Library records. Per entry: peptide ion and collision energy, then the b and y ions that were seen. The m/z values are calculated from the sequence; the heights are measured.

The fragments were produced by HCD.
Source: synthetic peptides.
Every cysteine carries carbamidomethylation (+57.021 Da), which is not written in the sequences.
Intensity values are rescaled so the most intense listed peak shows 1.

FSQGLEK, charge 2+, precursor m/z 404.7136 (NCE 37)
<peaks>
147.113(0.966) = y(1)
235.108(0.174) = b(2)
276.155(0.817) = y(2)
389.239(0.238) = y(3)
420.188(0.021) = b(4)
446.261(1.000) = y(4)
574.320(0.137) = y(5)
661.352(0.977) = y(6)
</peaks>

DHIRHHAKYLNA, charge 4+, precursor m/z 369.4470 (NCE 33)
<peaks>
204.098(0.060) = y(2)
253.093(0.737) = b(2)
261.643(0.057) = b(4)^2
266.137(0.078) = b(6)^3
289.816(0.113) = b(7)^3
330.172(0.243) = b(5)^2
366.177(0.117) = b(3)
386.869(0.158) = b(9)^3
398.702(0.766) = b(6)^2
424.563(0.162) = b(10)^3
434.220(1.000) = b(7)^2
453.918(0.116) = y(11)^3
498.268(0.384) = b(8)^2
522.278(0.350) = b(4)
579.799(0.261) = b(9)^2
636.341(0.141) = b(10)^2
659.337(0.513) = b(5)
796.396(0.103) = b(6)
867.433(0.154) = b(7)
</peaks>

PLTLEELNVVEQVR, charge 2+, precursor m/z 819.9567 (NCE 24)
<peaks>
175.119(0.435) = y(1)
211.144(0.655) = b(2)
274.187(0.180) = y(2)
312.192(0.756) = b(3)
402.246(0.316) = y(3)
425.276(0.334) = b(4)
531.289(0.707) = y(4)
554.318(0.512) = b(5)
630.357(0.855) = y(5)
683.361(0.490) = b(6)
714.888(0.107) = y(12)^2
729.425(0.465) = y(6)
771.430(0.065) = y(13)^2
796.445(0.353) = b(7)
843.468(1.000) = y(7)
910.488(0.192) = b(8)
956.552(0.610) = y(8)
1009.556(0.317) = b(9)
1085.595(0.665) = y(9)
1108.625(0.187) = b(10)
1214.638(0.667) = y(10)
1237.667(0.079) = b(11)
1327.722(0.346) = y(11)
1365.726(0.061) = b(12)
1428.769(0.548) = y(12)
1464.794(0.093) = b(13)
1541.853(0.051) = y(13)
</peaks>

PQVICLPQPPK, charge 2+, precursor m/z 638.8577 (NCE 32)
<peaks>
147.113(0.033) = y(1)
226.119(0.807) = b(2)
244.166(0.152) = y(2)
325.187(0.411) = b(3)
341.218(1.000) = y(3)
420.226(0.004) = y(7)^2
438.271(0.100) = b(4)
469.277(0.011) = y(4)
476.768(0.004) = y(8)^2
566.330(0.282) = y(5)
590.331(0.007) = y(10)^2
598.302(0.072) = b(5)
679.414(0.079) = y(6)
711.386(0.120) = b(6)
808.439(0.021) = b(7)
839.444(0.259) = y(7)
936.497(0.057) = b(8)
952.528(0.320) = y(8)
1033.550(0.004) = b(9)
1051.597(0.370) = y(9)
1179.655(0.041) = y(10)
</peaks>

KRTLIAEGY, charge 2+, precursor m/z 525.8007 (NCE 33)
<peaks>
182.081(1.000) = y(1)
239.103(0.818) = y(2)
285.203(0.046) = b(2)
306.713(0.029) = b(5)^2
342.232(0.050) = b(6)^2
368.145(0.038) = y(3)
406.753(0.153) = b(7)^2
435.264(0.155) = b(8)^2
439.182(0.055) = y(4)
499.335(0.144) = b(4)
612.419(0.526) = b(5)
683.456(0.645) = b(6)
812.499(0.791) = b(7)
869.520(0.436) = b(8)
922.499(0.035) = y(8)
</peaks>

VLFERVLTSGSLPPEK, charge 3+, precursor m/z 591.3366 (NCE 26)
<peaks>
147.113(0.034) = y(1)
213.160(0.178) = b(2)
235.634(0.006) = y(4)^2
360.228(0.008) = b(3)
372.724(0.024) = b(6)^2
373.208(0.010) = y(3)
470.261(0.222) = y(4)
583.345(0.020) = y(5)
642.370(0.012) = y(12)^2
645.372(0.035) = b(5)
670.377(0.031) = y(6)
706.891(0.083) = y(13)^2
727.398(0.066) = y(7)
744.440(0.068) = b(6)
780.425(1.000) = y(14)^2
814.430(0.088) = y(8)
836.967(0.183) = y(15)^2
857.524(0.058) = b(7)
915.478(0.083) = y(9)
958.572(0.027) = b(8)
</peaks>

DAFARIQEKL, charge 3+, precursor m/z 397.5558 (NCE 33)
<peaks>
132.102(0.755) = y(1)
187.071(0.597) = b(2)
260.197(0.715) = y(2)
389.239(0.166) = y(3)
393.745(0.097) = y(6)^2
429.264(1.000) = y(7)^2
502.798(0.664) = y(8)^2
517.298(0.035) = y(4)
538.317(0.065) = y(9)^2
857.520(0.106) = y(7)
</peaks>

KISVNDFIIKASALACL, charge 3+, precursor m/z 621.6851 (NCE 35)
<peaks>
132.102(0.744) = y(1)
242.186(0.135) = b(2)
292.133(1.000) = y(2)
329.218(0.040) = b(3)
363.170(0.093) = y(3)
428.287(0.065) = b(4)
542.330(0.233) = b(5)
615.366(0.107) = b(11)^2
657.357(0.246) = b(6)
658.882(0.050) = b(12)^2
694.401(0.181) = b(13)^2
750.943(0.161) = b(14)^2
786.461(0.152) = b(15)^2
804.425(0.218) = b(7)
866.477(0.058) = b(16)^2
917.509(0.432) = b(8)
946.539(0.038) = y(9)
1030.593(0.507) = b(9)
1158.688(0.056) = b(10)
1229.725(0.072) = b(11)
</peaks>

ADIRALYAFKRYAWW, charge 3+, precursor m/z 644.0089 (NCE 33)
<peaks>
187.071(0.038) = b(2)
205.097(0.802) = y(1)
391.193(0.139) = y(5)^2
455.240(0.062) = y(6)^2
456.257(0.033) = b(4)
527.294(0.076) = b(5)
528.774(0.061) = y(7)^2
640.378(0.227) = b(6)
645.825(0.042) = y(9)^2
653.375(0.091) = b(11)^2
734.907(0.053) = b(12)^2
770.425(1.000) = b(13)^2
781.378(0.145) = y(5)
803.441(0.179) = b(7)
863.465(0.646) = b(14)^2
872.478(0.084) = y(13)^2
874.478(0.198) = b(8)
909.473(0.172) = y(6)
1021.547(0.055) = b(9)
1056.541(0.149) = y(7)
1127.578(0.095) = y(8)
</peaks>

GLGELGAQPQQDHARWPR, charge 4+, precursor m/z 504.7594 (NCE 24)
<peaks>
171.113(0.157) = b(2)
175.119(0.018) = y(1)
228.134(0.045) = b(3)
272.172(0.018) = y(2)
343.198(0.013) = y(5)^2
357.177(0.079) = b(4)
411.728(0.029) = y(6)^2
430.887(0.178) = y(10)^3
470.261(0.038) = b(5)
473.573(0.020) = y(11)^3
497.252(0.030) = y(12)^3
516.259(0.178) = y(13)^3
527.282(0.023) = b(6)
533.271(0.064) = y(8)^2
553.954(0.439) = y(14)^3
596.968(0.027) = y(15)^3
597.300(0.053) = y(9)^2
598.320(0.039) = b(7)
615.975(0.384) = y(16)^3
645.826(1.000) = y(10)^2
701.839(0.016) = b(14)^2
709.855(0.099) = y(11)^2
745.374(0.073) = y(12)^2
773.885(0.263) = y(13)^2
822.448(0.016) = y(6)
830.427(0.097) = y(14)^2
</peaks>